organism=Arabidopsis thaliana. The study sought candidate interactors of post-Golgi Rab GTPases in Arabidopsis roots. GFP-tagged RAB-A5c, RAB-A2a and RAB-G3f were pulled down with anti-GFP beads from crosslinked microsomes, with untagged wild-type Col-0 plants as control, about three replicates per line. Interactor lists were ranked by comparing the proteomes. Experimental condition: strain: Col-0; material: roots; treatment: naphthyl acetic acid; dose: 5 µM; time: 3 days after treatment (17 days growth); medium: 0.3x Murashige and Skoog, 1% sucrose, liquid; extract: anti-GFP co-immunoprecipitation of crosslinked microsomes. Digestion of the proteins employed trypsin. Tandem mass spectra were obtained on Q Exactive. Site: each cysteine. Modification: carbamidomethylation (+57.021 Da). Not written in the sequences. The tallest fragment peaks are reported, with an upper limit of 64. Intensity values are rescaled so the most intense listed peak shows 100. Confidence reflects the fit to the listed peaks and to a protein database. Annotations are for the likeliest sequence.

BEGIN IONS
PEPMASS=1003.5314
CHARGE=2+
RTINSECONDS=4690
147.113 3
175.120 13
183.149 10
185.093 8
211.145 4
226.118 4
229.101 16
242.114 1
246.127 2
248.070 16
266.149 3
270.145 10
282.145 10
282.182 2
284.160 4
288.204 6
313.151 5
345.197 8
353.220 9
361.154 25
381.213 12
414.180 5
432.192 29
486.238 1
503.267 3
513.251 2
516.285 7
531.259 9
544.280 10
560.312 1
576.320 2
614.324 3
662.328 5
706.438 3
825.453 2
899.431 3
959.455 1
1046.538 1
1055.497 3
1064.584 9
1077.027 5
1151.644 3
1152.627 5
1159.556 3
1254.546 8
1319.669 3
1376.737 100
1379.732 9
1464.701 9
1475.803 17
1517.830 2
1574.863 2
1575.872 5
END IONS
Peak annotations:
  1376.737 y12
  432.192 b4
  361.154 b3
  1475.803 y13
  248.070 b2
  175.120 y1
  1064.584 y9
  531.259 b5
  185.093 int SP
  288.204 y2
  414.180 b4-H2O
  313.151 int PQS
  226.118 int PQ
  1151.644 y10
  503.267 a5
  576.320 y10²⁺
  1574.863 y14
  513.251 b5-H2O
  560.312 y5
Call: SCLAVVPQSPFLFQGSLR
Probability correct: 0.99
Competing matches: none
Chemical formula: C91H144N24O25S | Monoisotopic mass: 2005.0455 Da | Error: +1.4 ppm | Backbone bonds with an ion: 10 of 17 | Measured neutral mass: 2005.048 Da